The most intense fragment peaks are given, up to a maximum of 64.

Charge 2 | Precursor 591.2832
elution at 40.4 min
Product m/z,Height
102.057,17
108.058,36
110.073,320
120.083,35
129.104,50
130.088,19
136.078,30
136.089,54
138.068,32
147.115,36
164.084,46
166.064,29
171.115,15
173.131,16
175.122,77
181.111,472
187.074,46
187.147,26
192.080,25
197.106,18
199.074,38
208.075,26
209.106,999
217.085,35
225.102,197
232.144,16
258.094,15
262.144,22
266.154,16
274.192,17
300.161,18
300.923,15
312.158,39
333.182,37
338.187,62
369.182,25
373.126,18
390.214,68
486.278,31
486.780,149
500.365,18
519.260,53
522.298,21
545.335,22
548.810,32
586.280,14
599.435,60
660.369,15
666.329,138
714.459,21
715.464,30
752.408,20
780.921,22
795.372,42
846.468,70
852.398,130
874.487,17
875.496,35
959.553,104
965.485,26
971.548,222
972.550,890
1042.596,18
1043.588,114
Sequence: ESLGEFESAGR (prob. 0.90)
Molecular formula: C49H76N14O20
Calculated monoisotopic mass: 1180.5360 Da
Error: +13.4 ppm
Share of listed intensity explained: 14%
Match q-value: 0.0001
Protein match: GatB/YqeY domain-containing protein (yqeY, A0A1D2LUX2)
Position in protein: 62-72
Observed mass: 1180.552 Da
Stretches of unproven order: E1-S2, S8-A9
Assignments:
ion	m/z
y6	666.33
y8	852.40
y1	175.12
y4	390.21
y5	519.26
y7	795.37
b3-H2O	312.16
b2-H2O	199.07
immonium F	120.08
b2	217.09
y9	965.49
b4-H2O	369.18
a1	102.06
y2	232.14

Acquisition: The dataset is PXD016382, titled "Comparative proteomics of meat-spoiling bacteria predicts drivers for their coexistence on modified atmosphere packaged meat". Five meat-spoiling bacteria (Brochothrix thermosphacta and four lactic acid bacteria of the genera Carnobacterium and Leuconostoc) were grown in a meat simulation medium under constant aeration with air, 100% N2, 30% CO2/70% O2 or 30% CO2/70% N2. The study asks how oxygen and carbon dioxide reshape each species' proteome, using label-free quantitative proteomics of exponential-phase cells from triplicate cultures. Experimental condition: material: bacterial cells; medium: meat simulation medium; time: exponential growth phase. Digestion enzyme: trypsin. Spectra were recorded on Q Exactive HF-X using HCD fragmentation.